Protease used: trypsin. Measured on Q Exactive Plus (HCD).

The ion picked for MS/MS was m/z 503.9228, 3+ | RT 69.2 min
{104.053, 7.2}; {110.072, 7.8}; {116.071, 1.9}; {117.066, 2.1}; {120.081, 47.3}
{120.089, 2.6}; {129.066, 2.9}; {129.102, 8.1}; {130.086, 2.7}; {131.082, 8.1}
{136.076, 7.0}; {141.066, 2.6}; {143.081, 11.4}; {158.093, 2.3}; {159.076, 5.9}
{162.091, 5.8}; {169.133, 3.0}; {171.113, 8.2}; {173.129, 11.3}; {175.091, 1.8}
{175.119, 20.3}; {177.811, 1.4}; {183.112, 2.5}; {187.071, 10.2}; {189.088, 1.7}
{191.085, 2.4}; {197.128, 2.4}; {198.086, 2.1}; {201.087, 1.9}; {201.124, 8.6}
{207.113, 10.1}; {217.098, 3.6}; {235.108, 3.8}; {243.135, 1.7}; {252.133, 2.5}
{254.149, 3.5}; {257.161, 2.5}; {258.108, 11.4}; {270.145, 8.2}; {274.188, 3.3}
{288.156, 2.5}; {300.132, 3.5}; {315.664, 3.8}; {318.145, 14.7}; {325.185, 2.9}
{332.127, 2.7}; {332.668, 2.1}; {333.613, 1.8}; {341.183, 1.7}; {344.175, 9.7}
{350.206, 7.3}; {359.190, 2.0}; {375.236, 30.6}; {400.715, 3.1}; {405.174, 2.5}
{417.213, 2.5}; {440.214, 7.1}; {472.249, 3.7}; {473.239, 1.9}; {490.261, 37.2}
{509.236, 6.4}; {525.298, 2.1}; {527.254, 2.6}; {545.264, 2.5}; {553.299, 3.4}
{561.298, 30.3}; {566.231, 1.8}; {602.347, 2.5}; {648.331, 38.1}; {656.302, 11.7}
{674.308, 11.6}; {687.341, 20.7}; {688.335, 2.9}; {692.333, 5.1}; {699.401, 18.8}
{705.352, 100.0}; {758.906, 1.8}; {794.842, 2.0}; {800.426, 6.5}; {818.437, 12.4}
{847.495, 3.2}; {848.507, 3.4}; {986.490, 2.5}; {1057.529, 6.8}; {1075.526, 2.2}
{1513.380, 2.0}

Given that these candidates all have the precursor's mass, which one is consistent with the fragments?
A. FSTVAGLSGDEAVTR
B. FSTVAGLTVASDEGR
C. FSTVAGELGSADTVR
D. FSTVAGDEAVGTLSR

C, FSTVAGELGSADTVR. Matched ions (b and y): 5 for A, 3 for B, 11 for C and 4 for D.

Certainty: very high
Fragment ions:
120.081	imm(F)
129.066	internal AG
131.082	internal SA-CO
141.066	internal SA-H2O
158.093	y1-NH3
159.076	internal SA
171.113	internal VA
173.129	internal TV-CO
175.119	y1
183.112	internal TV-H2O
187.071	internal GE
189.088	internal ST
201.124	internal TV
207.113	a2
217.098	b2-H2O
235.108	b2
243.135	internal EL
257.161	y2-NH3
258.108	internal AGE
270.145	internal STV-H2O
274.188	y2
288.156	internal STV
315.664	y6-H2O++
318.145	b3-H2O
344.175	y7-H2O++
359.190	internal STVA
375.236	y3
400.715	y8-H2O++
417.213	b4-H2O
472.249	y4-H2O
473.239	y4-NH3
490.261	y4
561.298	y5
648.331	y6
674.308	b7-H2O
687.341	y7-H2O
688.335	y7-NH3
692.333	b7
705.352	y7
800.426	y8-H2O
818.437	y8
986.490	y10-H2O
1057.529	y11-H2O
1075.526	y11
Looks chimeric with: MAEAYNMPVENIK, charge 3, m/z 503.91; its peaks: b3 332.127, b5 566.231, y5 602.347, y6 699.401